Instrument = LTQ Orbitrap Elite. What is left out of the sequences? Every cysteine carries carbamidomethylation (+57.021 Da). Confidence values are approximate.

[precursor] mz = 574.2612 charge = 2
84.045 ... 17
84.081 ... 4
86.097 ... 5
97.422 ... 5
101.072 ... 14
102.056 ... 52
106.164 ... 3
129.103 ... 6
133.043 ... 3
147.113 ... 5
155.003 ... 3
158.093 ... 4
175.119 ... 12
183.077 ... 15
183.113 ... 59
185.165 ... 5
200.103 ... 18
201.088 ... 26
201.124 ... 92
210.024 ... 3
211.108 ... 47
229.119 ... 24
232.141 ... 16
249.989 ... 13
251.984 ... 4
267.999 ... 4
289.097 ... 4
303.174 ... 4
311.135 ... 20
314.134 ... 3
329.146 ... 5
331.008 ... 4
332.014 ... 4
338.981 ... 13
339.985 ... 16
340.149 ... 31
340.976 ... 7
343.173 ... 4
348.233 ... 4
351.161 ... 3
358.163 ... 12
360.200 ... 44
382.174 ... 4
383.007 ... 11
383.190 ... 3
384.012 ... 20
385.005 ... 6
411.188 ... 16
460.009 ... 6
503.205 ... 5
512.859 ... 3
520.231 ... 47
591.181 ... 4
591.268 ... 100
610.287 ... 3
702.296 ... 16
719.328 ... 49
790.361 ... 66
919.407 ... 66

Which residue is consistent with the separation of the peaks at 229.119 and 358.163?
The difference is 129.044, which corresponds to glutamate (E), residue mass 129.043.

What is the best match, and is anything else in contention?
EVEAQACGAGR
P(correct): 0.99

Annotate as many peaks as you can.
591.268 -> y6 | 201.124 -> a2 | 919.407 -> y9 | 790.361 -> y8 | 102.056 -> a1 | 719.328 -> y7 | 520.231 -> y5 | 211.108 -> b2-H2O | 360.200 -> y4 | 340.149 -> b3-H2O | 201.088 -> EA internal | 229.119 -> b2 | 311.135 -> EAQ-H2O internal | 200.103 -> AQ internal | 84.045 -> Imm-E-H2O | 702.296 -> y7-NH3 | 232.141 -> y2 | 411.188 -> b4-H2O | 183.077 -> EA-H2O internal | 101.072 -> Imm-Q | 358.163 -> b3 | 175.119 -> y1 | 329.146 -> EAQ internal | 503.205 -> y5-NH3 | 158.093 -> y1-NH3 | 343.173 -> y4-NH3 | 303.174 -> y3 | 289.097 -> ACG internal | 610.287 -> b6-H2O | 133.043 -> Imm-C(cam)

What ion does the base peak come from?
m/z 591.268 = y6; the last 6 residues (ACGAGR), charge 1+.

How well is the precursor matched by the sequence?
Against the calculated m/z of 574.2617, the error is -0.8 ppm.

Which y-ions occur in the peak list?
y1, y2, y3, y4, y5, y6, y7, y8 and y9.